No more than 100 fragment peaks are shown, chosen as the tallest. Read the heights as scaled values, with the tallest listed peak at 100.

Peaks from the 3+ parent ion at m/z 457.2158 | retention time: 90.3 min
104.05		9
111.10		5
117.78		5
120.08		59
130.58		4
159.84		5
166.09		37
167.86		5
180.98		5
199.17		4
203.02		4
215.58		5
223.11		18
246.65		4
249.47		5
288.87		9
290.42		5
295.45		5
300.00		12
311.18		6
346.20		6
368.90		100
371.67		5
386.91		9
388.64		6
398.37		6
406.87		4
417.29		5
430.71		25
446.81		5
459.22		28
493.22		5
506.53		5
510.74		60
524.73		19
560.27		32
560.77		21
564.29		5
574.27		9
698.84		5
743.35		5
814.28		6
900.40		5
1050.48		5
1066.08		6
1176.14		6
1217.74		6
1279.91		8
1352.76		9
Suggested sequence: RPGDRYDGMVGF
Conf.: 99%
Other candidates: none
Elemental formula: C59H88N18O18S
Error: +0.8 ppm
Intensity explained: 35%
Bonds covered: 6 of 11
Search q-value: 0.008
Protein match: Heterogeneous nuclear ribonucleoprotein K (HNRNPK, P61978)
Species: Homo sapiens
Precursor neutral mass: 1368.626 Da
Fragment matches: {"imm M": 104.05, "imm F": 120.08, "y1": 166.09, "y2": 223.11, "b3": 311.18, "b7^2": 430.71, "b8^2": 459.22, "b9^2": 524.73, "b5-H2O": 564.29, "b10^2": 574.27, "b8-NH3": 900.40}

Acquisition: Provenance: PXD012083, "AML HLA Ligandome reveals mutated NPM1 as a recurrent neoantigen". The sample analysed here came from Homo sapiens. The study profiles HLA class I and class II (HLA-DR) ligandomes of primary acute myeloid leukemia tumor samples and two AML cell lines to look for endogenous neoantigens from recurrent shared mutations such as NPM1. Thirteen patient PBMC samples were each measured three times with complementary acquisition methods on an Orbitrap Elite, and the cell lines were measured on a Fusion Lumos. Conditions of this sample: material: peripheral blood mononuclear cells; clinical group: acute myeloid leukemia; extract: HLA-bound peptides (immunoprecipitation). The peptides were not produced by a protease digestion step. Fragmentation: HCD.